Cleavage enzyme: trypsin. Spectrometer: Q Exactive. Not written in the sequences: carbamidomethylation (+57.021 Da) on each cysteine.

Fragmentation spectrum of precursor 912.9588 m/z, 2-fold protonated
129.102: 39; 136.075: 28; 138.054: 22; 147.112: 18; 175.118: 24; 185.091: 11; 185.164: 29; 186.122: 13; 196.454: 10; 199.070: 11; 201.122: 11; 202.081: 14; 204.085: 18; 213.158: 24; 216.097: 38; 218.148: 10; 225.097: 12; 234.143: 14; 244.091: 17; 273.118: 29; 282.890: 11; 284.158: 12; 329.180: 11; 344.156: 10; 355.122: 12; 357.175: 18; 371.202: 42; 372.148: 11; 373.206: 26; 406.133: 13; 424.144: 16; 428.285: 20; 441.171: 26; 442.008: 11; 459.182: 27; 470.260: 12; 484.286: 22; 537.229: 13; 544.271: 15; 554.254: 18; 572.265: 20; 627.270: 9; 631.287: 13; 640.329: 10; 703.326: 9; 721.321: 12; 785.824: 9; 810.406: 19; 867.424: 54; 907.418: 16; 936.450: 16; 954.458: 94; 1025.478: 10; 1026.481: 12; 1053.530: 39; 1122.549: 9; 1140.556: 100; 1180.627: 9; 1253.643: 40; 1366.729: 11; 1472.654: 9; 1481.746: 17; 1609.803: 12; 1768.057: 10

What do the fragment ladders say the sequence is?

The precursor's neutral mass is 1823.903 Da, given m/z 912.9588 and charge 2+.

y ions: C-terminus first, starting mass water plus a proton (19.018):
y1 147.112: +128.094 = K
y2 234.143: +87.031 = S
y3 371.202: +137.059 = H
y4 484.286: +113.084 = L/I
y ion 810.406: +326.120 = a gap consistent with Y + Y
y ion 867.424: +57.018 = G
y ion 954.458: +87.034 = S
y ion 1053.530: +99.072 = V
y ion 1140.556: +87.026 = S
y ion 1253.643: +113.087 = L/I
y ion 1366.729: +113.086 = L/I
y ion 1481.746: +115.017 = D
y ion 1609.803: +128.057 = a gap consistent with Q, or A + G
Gap from the last y ion to MH+: 215.11 = a gap consistent with K + S, or N + T, or Q + S

b series, N-terminal end first, starting from the mass of a proton (1.007):
b2 216.097: +215.090 = a gap consistent with N + T, or Q + S
b3 273.118: +57.021 = G
b4 344.156: +71.038 = A
b5 459.182: +115.026 = D
b6 572.265: +113.083 = L/I

Combined: [gap 215.090]GADLLSVSG[gap 326.120]LHSK. These steps give only the mass of each gap. Any L could be I.

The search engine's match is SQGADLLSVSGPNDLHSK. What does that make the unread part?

Gap 215.090 -> SQ (215.091)
Gap 326.120 -> PND (326.123)
Its calculated mass is 1823.901 Da, and the precursor gives 1823.903.

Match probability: 99%
What each peak is: 129.102 is y1-H2O, 147.112 is y1, 199.070 is b2-NH3, 201.122 is LS internal, 216.097 is b2, 225.097 is HS internal, 234.143 is y2, 244.091 is GAD internal, 273.118 is b3, 344.156 is b4, 357.175 is GADL internal, 371.202 is y3, 372.148 is QGAD internal, 441.171 is b5-H2O, 459.182 is b5, 484.286 is y4, 544.271 is a6, 554.254 is b6-H2O, 572.265 is b6, 810.406 is y7, 867.424 is y8, 936.450 is y9-H2O, 954.458 is y9, 1053.530 is y10, 1122.549 is y11-H2O, 1140.556 is y11, 1253.643 is y12, 1366.729 is y13, 1481.746 is y14, 1609.803 is y16